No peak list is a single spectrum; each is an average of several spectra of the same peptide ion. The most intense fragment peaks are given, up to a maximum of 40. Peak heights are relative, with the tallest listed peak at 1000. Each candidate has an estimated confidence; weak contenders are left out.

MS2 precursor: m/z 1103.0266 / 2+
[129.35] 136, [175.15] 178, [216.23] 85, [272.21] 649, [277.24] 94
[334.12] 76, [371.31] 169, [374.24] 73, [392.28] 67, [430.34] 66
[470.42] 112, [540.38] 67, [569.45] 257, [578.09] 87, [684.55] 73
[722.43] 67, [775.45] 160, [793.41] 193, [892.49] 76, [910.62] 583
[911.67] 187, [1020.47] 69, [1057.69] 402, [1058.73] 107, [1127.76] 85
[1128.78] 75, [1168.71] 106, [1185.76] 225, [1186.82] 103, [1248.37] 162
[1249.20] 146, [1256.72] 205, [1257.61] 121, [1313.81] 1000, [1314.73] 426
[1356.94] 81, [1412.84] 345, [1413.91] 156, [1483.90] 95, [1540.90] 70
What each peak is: 175.15 is y_1+ | 272.21 is y_2+ | 371.31 is y_3+ | 470.42 is y_4+ | 569.45 is y_5+ | 684.55 is y_6+ | 910.62 is y_8+ | 1057.69 is y_9+ | 1185.76 is y_10+ | 1256.72 is y_11+ | 1313.81 is y_12+ | 1412.84 is y_13+ | 1483.90 is y_14+ | 1540.90 is y_15+ | 334.12 is b_3+ | 722.43 is b_7+ | 793.41 is b_8+ | 892.49 is b_9+ | 1020.47 is b_11+ | 1168.71 is y_10-NH3+ | 775.45 is b_8-H2O+ | 911.67 is y_8+ isotope | 1058.73 is y_9+ isotope | 1186.82 is y_10+ isotope | 1257.61 is y_11+ isotope | 1314.73 is y_12+ isotope | 1413.91 is y_13+ isotope
Best hit: DAFEDSGAVGAQFPEDVVVPR, confident, 99%
Molecular formula: C97H145N25O34
Explained intensity: 84%
Bonds covered: 15 of 20
Stretches of unproven order: D1-F3, E4-S6, P14-E15

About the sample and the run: Material from Zea mays was analysed. The fragmentation method was HCD. Fragment m/z values are accurate only to about 0.5.